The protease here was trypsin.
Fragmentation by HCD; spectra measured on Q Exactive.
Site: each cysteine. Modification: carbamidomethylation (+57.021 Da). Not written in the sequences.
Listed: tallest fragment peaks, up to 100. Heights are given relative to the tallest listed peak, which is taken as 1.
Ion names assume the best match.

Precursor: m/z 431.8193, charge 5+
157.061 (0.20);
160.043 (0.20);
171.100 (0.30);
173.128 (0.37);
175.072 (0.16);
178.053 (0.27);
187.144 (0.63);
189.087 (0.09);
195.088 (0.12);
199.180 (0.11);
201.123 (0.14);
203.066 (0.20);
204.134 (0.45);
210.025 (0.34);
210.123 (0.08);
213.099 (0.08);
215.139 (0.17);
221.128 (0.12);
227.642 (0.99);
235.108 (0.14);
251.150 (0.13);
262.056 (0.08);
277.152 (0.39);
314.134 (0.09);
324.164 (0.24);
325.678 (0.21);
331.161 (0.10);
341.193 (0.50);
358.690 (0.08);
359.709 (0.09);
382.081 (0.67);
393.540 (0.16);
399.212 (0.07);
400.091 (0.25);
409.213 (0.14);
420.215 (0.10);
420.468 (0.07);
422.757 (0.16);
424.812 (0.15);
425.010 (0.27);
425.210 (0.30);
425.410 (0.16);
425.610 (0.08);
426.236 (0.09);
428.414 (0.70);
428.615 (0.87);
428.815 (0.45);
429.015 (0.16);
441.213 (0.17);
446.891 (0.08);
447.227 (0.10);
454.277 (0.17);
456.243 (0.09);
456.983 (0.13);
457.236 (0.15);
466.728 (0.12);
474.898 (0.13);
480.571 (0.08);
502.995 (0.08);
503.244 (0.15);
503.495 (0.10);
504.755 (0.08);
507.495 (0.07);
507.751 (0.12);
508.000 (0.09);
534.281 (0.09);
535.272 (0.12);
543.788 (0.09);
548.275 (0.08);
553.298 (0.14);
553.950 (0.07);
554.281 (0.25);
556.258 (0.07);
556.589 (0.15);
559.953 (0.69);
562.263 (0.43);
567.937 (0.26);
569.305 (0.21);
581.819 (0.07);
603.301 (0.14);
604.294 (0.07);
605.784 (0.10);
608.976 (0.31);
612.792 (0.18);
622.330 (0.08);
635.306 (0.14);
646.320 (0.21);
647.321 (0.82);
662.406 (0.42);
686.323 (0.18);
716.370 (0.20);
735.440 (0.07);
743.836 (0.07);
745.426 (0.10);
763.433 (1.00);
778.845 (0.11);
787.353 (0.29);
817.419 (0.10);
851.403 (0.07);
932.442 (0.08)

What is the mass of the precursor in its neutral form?
Taking the proton mass 1.00728 off the m/z and then multiplying by 5 gives 2154.060 Da.

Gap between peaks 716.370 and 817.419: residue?
The gap amounts to 101.049; the matching residue is threonine (T) at residue mass 101.048.

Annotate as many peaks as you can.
[(204.134, "y2"), (341.193, "y3"), (171.100, "y3(2+)"), (454.277, "y4"), (227.642, "y4(2+)"), (569.305, "y5"), (716.370, "y6"), (358.690, "y6(2+)"), (817.419, "y7"), (409.213, "y7(2+)"), (932.442, "y8"), (466.728, "y8(2+)"), (559.953, "y14(3+)"), (608.976, "y15(3+)"), (647.321, "y16(3+)"), (331.161, "b3"), (543.788, "b9(2+)"), (446.891, "b11(3+)"), (480.571, "b12(3+)"), (851.403, "b14(2+)"), (567.937, "b14(3+)"), (324.164, "y3-NH3"), (314.134, "b3-NH3"), (535.272, "b9-NH3(2+)"), (428.414, "p-NH3(5+)"), (399.212, "RQN internal"), (428.615, "p-NH3(5+) iso1"), (428.815, "p-NH3(5+) iso2"), (429.015, "p-NH3(5+) iso3"), (447.227, "b11(3+) iso1")]

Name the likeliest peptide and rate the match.
  KSDFPLRQNHDTFDLHGK (prob. 0.99)

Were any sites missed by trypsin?
Yes; the enzyme missed 2, after K1 and R7.

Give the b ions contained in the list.
b3, b9, b11, b12 and b14.

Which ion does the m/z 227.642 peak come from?
The signal at m/z 227.642 is annotated y4(2+): the last 4 residues (LHGK), charge 2+.

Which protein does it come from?
Zinc finger protein 613 (ZNF613, Q6PF04), residues 117 to 134.